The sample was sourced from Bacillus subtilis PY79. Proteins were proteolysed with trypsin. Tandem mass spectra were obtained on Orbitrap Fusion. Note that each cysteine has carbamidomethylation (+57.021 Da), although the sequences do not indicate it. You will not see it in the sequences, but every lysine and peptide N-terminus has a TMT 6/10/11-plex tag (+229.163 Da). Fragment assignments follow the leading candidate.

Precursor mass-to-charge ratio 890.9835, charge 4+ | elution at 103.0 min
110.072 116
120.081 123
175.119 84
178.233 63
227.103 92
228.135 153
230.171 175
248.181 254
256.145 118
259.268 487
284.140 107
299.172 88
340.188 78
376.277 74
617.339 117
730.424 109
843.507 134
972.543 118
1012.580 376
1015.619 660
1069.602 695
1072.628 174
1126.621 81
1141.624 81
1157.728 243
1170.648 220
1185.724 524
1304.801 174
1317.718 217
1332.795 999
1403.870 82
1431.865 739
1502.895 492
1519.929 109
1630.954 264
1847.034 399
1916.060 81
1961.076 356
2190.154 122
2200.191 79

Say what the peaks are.
175.119,y1 +R
617.339,y5
730.424,y6 +I
843.507,y7 +L
972.543,y8 +E
1069.602,y9 +P
1170.648,y10 +T
1317.718,y11 +F
1015.619,b5
1185.724,b7 +GI
1332.795,b8 +F
1431.865,b9 +V
1502.895,b10 +A
1630.954,b11 +Q
1847.034,b13 +TD
1961.076,b14 +N
1157.728,a7
1304.801,a8
1403.870,a9
227.103,internal PE
228.135,internal VQ
256.145,internal PW-CO
284.140,internal PW
299.172,internal VAQ
340.188,internal PEL
120.081,immonium F
230.171,tag ion

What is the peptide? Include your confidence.
ALKEDGIFVAQTDNPWFTPELITNVQR
Probability correct: 0.99
Next best: none close

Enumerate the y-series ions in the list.
y1, y5, y6, y7, y8, y9, y10 and y11.

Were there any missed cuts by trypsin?
Cleavage was missed after K3, for a total of 1.

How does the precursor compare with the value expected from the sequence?
The calculated value is m/z 890.9843, and the resulting error is -0.9 ppm.